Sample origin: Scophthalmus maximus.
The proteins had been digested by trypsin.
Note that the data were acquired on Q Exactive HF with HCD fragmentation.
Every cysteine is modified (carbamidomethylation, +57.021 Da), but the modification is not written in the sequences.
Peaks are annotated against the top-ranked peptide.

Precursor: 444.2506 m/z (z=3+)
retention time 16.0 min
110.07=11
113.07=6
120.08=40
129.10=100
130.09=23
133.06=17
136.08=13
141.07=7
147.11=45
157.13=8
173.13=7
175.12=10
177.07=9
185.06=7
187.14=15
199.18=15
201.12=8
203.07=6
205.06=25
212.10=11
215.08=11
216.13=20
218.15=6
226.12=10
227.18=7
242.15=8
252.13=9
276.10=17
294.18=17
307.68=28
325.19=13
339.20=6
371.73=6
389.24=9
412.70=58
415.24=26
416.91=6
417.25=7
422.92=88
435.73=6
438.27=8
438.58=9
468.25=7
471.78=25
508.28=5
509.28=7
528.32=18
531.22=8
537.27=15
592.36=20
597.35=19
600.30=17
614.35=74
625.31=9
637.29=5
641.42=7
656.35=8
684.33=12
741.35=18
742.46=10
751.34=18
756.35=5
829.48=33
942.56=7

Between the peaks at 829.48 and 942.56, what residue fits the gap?
Peak-to-peak difference 113.08; matches leucine or isoleucine (L/I), residue mass 113.08.

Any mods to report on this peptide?
Yes. Modification(s): oxidation on M1.

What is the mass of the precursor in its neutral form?
Using (m/z − 1.00728) × 3, the mass is 1329.730 Da.

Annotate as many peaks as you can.
y1 +K: 147.11
y3 +LE: 389.24
y5 +PQ: 614.35
y5^2: 307.68
y6^2 +K: 371.73
y7 +S: 829.48
y7^2: 415.24
y8 +I: 942.56
y8^2: 471.78
y9^2 +L: 528.32
y11^2 +GA: 592.36
b2 +M[Oxidation]G: 205.06
b3 +A: 276.10
y1-H2O: 129.10
y1-NH3: 130.09
b2-CH4SO: 141.07
b3-CH4SO: 212.10
b4-CH4SO: 325.19
b5-CH4SO: 438.27
a2: 177.07
precursor-CH4SO^3: 422.92
precursor-NH3^3: 438.58
GAL internal: 242.15
PQL internal: 339.20
PQLE internal: 468.25

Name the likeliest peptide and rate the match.
M[Oxidation]GALISKPQLEK [confident, 99%]

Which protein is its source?
Aldehyde dehydrogenase 9 family, member A1a, tandem duplicate 2 (ALDH9A1, A0A8D2ZPU5), residues 361 to 372 (not unique: other genes encoding it, 2).

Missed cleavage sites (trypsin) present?
No.